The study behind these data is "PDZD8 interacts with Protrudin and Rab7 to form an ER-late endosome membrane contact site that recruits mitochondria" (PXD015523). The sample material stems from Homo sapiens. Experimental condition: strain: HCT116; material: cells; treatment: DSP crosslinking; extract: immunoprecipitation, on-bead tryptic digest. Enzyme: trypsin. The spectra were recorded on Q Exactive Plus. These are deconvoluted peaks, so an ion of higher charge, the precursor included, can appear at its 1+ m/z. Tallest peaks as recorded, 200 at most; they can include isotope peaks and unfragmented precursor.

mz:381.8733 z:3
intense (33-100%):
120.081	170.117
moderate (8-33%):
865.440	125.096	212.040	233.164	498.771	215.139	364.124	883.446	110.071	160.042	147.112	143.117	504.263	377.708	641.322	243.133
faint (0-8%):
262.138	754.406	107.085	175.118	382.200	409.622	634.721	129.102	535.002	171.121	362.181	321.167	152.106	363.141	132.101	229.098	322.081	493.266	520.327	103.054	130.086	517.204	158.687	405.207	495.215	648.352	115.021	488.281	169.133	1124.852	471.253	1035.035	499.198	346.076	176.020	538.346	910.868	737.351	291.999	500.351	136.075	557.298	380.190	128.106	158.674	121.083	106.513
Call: FLELHLEDK (99%)
Mods: none
Calculated monoisotopic mass: 1142.5972 Da
Mass error: +0.8 ppm
Intensity explained: 55%
Bond coverage: 7 of 8
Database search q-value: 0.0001
Source protein: Diphthine--ammonia ligase (DPH6, Q7L8W6)
Position in protein: 242-250
Organism: Homo sapiens
Explained peaks: 110.071 Imm-H, 120.081 Imm-F, 121.083 Imm-F M+1, 129.102 y1-H2O, 130.086 y1-NH3, 147.112 y1, 215.139 internal LE-CO, 233.164 a2, 243.133 internal LE, 262.138 y2, 321.167 y5++, 362.181 internal ELH-H2O, 377.708 y6++, 380.190 internal ELH, 495.215 internal HLED, 498.771 y8++, 504.263 y4, 641.322 y5, 754.406 y6, 865.440 y7-H2O, 883.446 y7